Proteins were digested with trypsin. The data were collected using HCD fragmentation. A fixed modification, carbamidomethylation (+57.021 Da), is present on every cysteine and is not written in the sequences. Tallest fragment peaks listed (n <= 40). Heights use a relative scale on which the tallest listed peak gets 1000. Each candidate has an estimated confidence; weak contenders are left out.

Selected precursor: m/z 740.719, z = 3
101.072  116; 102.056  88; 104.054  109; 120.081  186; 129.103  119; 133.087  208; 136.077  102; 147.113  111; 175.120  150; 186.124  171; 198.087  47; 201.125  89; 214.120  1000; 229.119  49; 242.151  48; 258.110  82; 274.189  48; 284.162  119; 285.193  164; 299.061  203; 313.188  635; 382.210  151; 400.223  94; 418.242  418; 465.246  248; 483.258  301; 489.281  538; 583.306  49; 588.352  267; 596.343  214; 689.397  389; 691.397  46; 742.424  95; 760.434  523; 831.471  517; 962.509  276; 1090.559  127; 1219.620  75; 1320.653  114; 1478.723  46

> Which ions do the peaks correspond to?
y1+ +R (175.120) | y2+ +V (274.189) | y4+ +GS (418.242) | y5+ +A (489.281) | y6+ +V (588.352) | y7+ +T (689.397) | y8+ +A (760.434) | y9+ +A (831.471) | y10+ +M (962.509) | y11+ +Q (1090.559) | y12+ +E (1219.620) | y13+ +T (1320.653) | y15+ +SA (1478.723) | b2+ +(+43.01)-GL (214.120) | b3+ +V (313.188) | b4+ +S (400.223) | b7+ +TLQ (742.424) | b4-H2O+ (382.210) | b5-H2O+ (483.258) | b6-H2O+ (596.343) | a2+ (186.124) | a3+ (285.193) | int(TV) (201.125) | int(LQ) (242.151) | int(EQ) (258.110) | imm(Q) (101.072) | imm(E) (102.056) | imm(M) (104.054)

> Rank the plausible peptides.
1. (+43.01)-GLVSTLQSATEQMAATVAGSVR (prob. 99%)

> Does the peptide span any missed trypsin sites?
The peptide contains none.

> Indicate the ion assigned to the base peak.
The peak at m/z 214.120 is b2+: the first 2 residues (GL), charge 1+.

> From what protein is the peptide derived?
Enhancer of mRNA-decapping protein 4 (EDC4, Q6P2E9), residues 1176 to 1197.

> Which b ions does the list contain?
b2, b3, b4 and b7.